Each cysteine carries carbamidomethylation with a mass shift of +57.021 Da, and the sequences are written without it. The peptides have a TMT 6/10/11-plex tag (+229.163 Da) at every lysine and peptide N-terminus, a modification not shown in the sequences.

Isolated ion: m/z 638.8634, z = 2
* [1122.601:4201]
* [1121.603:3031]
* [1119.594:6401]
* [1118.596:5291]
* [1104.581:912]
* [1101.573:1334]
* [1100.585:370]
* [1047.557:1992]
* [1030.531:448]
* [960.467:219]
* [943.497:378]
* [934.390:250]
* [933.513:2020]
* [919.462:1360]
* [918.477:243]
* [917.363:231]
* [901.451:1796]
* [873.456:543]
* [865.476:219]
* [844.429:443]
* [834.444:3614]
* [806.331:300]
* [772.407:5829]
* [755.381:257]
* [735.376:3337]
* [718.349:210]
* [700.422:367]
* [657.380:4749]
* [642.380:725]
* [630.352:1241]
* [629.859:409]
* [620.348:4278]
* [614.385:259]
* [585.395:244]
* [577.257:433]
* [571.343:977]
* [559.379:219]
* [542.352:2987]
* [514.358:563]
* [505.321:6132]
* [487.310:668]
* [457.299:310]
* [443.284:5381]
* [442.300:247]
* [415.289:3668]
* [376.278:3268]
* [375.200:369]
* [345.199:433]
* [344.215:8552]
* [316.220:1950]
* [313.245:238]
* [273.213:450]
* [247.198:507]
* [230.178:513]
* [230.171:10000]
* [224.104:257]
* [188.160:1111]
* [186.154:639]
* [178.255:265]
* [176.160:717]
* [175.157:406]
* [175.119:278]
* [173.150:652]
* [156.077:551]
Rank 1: NVVDDEK
Reliability: 0.99
Other contenders: nothing close
Formula: C49[13C]8H95N11[15N]2O19 | Monoisotopic mass: 1275.7076 Da | Error: +3.6 ppm | Share of listed intensity explained: 65% | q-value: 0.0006 | Protein's organism: Desulfitobacterium hafniense | Precursor neutral mass: 1275.712 Da | Peptide ends: one end was not made by the enzyme
Fragment assignments: 376.28 -> y1 +K, 505.32 -> y2 +E, 620.35 -> y3 +D, 735.38 -> y4 +D, 834.44 -> y5 +V, 933.51 -> y6 +V, 344.22 -> b1 +N, 443.28 -> b2 +V, 542.35 -> b3 +V, 657.38 -> b4 +D, 772.41 -> b5 +D, 901.45 -> b6 +E, 487.31 -> y2-H2O, 718.35 -> y4-NH3, 755.38 -> b5-NH3, 316.22 -> a1, 415.29 -> a2, 514.36 -> a3, 873.46 -> a6, 629.86 -> p-H2O²⁺, 630.35 -> p-NH3²⁺, 230.17 -> tag ion

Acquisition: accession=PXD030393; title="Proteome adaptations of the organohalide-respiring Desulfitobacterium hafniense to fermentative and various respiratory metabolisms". Sampled organism(s): Desulfitobacterium hafniense DCB-2. Sample details: strain: DCB-2; material: cells; extract: OFF-Gel peptide fraction; fraction: 01. Enzyme: trypsin. Spectra from Orbitrap Fusion Lumos, fragmentation method HCD.